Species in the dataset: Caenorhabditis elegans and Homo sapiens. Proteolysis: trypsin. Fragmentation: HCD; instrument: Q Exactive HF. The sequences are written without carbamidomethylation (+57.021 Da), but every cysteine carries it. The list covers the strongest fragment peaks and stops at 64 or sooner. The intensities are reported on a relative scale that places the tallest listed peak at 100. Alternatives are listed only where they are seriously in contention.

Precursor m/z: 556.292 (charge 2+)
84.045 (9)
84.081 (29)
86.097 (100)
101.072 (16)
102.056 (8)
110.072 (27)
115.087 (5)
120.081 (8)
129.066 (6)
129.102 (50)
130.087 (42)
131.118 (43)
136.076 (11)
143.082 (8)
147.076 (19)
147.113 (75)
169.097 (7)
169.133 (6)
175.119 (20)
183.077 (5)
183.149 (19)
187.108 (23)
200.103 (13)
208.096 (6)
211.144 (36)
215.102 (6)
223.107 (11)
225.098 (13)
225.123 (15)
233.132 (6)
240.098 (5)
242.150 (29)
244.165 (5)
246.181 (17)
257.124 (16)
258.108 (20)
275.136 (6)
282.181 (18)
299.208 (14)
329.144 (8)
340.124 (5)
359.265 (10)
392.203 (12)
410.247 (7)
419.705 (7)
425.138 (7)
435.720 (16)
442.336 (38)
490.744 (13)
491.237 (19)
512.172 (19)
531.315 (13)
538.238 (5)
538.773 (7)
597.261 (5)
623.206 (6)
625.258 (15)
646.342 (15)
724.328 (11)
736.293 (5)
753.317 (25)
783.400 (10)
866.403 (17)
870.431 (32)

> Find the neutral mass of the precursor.
Subtract 1.00728 from the m/z and multiply the result by 2: 1110.569 Da.

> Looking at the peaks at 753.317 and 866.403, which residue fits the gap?
Subtraction gives 113.086, which matches the residue mass of leucine or isoleucine (L/I) (113.084).

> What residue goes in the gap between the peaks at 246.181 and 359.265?
The separation is 113.084, consistent with leucine or isoleucine (L/I) at residue mass 113.084.

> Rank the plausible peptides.
LQSHDGDIVK
Posterior probability: 0.99

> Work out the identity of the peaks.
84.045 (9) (imm. Q-NH3)
84.081 (29) (imm. K-NH3)
86.097 (100) (imm. L/I)
101.072 (16) (imm. Q)
102.056 (8) (unknown)
110.072 (27) (imm. H)
115.087 (5) (unknown)
120.081 (8) (unknown)
129.066 (6) (unknown)
129.102 (50) (y1-H2O)
130.087 (42) (y1-NH3)
131.118 (43) (unknown)
136.076 (11) (unknown)
143.082 (8) (unknown)
147.076 (19) (unknown)
147.113 (75) (y1)
169.097 (7) (unknown)
169.133 (6) (unknown)
175.119 (20) (unknown)
183.077 (5) (unknown)
183.149 (19) (unknown)
187.108 (23) (unknown)
200.103 (13) (unknown)
208.096 (6) (unknown)
211.144 (36) (unknown)
215.102 (6) (unknown)
223.107 (11) (unknown)
225.098 (13) (int SH)
225.123 (15) (b2-NH3)
233.132 (6) (unknown)
240.098 (5) (unknown)
242.150 (29) (b2)
244.165 (5) (unknown)
246.181 (17) (y2)
257.124 (16) (unknown)
258.108 (20) (unknown)
275.136 (6) (unknown)
282.181 (18) (unknown)
299.208 (14) (unknown)
329.144 (8) (unknown)
340.124 (5) (int SHD)
359.265 (10) (y3)
392.203 (12) (y7++)
410.247 (7) (unknown)
419.705 (7) (unknown)
425.138 (7) (unknown)
435.720 (16) (y8++)
442.336 (38) (unknown)
490.744 (13) (y9-H2O++)
491.237 (19) (y9-NH3++)
512.172 (19) (unknown)
531.315 (13) (y5)
538.238 (5) (unknown)
538.773 (7) (unknown)
597.261 (5) (unknown)
623.206 (6) (unknown)
625.258 (15) (unknown)
646.342 (15) (y6)
724.328 (11) (unknown)
736.293 (5) (b7-NH3)
753.317 (25) (b7)
783.400 (10) (y7)
866.403 (17) (b8)
870.431 (32) (y8)